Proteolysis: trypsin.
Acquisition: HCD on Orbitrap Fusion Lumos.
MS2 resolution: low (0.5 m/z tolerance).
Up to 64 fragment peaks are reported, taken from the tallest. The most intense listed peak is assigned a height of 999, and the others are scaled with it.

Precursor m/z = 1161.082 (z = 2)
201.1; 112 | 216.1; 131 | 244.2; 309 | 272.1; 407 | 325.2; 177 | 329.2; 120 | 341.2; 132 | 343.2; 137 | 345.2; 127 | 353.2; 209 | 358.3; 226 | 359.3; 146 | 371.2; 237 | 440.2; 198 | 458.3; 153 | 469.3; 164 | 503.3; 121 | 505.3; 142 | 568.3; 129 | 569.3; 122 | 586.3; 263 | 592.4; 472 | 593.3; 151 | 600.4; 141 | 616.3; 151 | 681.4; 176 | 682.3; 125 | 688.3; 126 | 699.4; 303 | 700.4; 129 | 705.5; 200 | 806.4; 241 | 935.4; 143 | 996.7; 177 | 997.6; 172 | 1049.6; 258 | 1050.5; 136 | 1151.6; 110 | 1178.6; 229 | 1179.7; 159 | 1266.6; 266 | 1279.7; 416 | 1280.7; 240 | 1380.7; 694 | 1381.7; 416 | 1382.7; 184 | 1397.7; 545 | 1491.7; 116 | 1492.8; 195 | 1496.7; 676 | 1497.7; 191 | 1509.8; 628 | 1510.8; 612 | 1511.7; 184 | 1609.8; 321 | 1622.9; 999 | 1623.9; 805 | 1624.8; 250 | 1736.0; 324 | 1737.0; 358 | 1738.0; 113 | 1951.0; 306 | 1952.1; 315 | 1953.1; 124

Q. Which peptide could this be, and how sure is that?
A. EAAVSQILETTENETLSFNPK (99%)

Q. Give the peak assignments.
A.
- b2, 201.1
- y2 or a3, 244.2
- b3, 272.1
- y3-NH3, 341.2
- a4, 343.2
- b4-H2O, 353.2
- y3, 358.3
- b4, 371.2
- b5-H2O, 440.2
- b5, 458.3
- y4, 505.3
- b6-H2O, 568.3
- b6, 586.3
- y5, 592.4
- y5 iso1, 593.3
- b7-H2O, 681.4
- b7, 699.4
- b7 iso1, 700.4
- y6, 705.5
- y7, 806.4
- y8, 935.4
- y9, 1049.6
- y9 iso1, 1050.5
- y10, 1178.6
- y10 iso1, 1179.7
- y11, 1279.7
- y11 iso1, 1280.7
- y12, 1380.7
- y12 iso1, 1381.7
- y13-H2O, 1491.7
- y13-NH3, 1492.8
- y13, 1509.8
- y13 iso1, 1510.8
- y14, 1622.9
- y14 iso1, 1623.9
- y15, 1736.0
- y15 iso1, 1737.0
- y17, 1951.0
- y17 iso1, 1952.1

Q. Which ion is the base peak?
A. Ion y14 is the peak at m/z 1622.9: the last 14 residues (LETTENETLSFNPK), charge 1+.

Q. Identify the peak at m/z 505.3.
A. The m/z 505.3 peak is y4, meaning the last 4 residues (FNPK), charge 1+.

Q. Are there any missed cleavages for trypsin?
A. No missed sites.